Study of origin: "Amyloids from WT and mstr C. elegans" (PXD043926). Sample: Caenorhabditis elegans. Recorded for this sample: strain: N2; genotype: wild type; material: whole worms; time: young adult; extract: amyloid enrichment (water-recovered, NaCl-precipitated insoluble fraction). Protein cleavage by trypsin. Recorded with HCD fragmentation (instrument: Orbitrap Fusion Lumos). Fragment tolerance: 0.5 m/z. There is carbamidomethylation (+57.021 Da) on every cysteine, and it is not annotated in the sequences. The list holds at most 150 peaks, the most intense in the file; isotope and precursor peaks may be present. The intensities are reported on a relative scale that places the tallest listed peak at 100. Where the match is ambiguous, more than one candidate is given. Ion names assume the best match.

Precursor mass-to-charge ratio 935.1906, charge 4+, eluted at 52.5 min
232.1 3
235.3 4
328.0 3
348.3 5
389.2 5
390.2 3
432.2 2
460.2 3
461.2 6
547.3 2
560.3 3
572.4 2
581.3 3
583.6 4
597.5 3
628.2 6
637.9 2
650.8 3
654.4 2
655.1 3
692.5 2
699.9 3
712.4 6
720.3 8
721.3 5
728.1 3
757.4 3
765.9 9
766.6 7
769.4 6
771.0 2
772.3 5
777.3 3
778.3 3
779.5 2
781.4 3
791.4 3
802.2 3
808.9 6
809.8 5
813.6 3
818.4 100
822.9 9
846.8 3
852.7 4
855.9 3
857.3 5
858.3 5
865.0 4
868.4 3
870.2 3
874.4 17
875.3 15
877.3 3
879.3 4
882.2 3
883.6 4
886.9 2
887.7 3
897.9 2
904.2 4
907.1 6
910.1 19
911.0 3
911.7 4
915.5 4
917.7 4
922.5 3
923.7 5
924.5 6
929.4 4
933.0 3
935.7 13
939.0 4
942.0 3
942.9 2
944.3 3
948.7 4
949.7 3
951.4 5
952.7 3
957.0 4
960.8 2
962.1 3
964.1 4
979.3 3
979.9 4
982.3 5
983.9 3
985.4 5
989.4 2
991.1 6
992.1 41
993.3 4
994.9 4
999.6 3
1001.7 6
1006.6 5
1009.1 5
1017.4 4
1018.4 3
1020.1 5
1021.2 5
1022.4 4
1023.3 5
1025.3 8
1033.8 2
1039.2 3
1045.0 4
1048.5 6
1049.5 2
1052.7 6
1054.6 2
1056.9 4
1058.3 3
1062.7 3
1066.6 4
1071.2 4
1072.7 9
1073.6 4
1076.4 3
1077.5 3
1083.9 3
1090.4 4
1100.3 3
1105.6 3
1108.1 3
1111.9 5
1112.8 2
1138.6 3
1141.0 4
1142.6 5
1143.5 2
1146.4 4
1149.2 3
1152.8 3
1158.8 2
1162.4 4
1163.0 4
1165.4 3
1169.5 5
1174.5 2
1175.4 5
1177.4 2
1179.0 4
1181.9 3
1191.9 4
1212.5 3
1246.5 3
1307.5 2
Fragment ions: 461.2 y4; 560.3 y5 +V; 857.3 y7 +HC; 1307.5 y11; 874.4 y15(2+); 910.1 y16(2+) +A; 1142.6 b10; 765.9 b13(2+) +CLD; 720.3 y6 or b6; 1143.5 b10 13C
Rank 1: FRSTLDFGFACLDLLYALPDDTGEYHCVATNR
Estimated confidence: 0.98
Modifications: only the fixed ones
Calculated mass: 3736.7290 Da
Error: +1.1 ppm
Intensity explained: 10%
Bonds covered: 8 of 31
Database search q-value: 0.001
Protein match: Kettin homolog (ketn-1, V6CLP5)
Protein positions: 4010-4041
Organism: Caenorhabditis elegans
Observed mass: 3736.733 Da
Order not fixed by the main ion series: F1-A10, C11-D13, L14-Y16, L18-D21, T22-Y25, H26-C27, A29-R32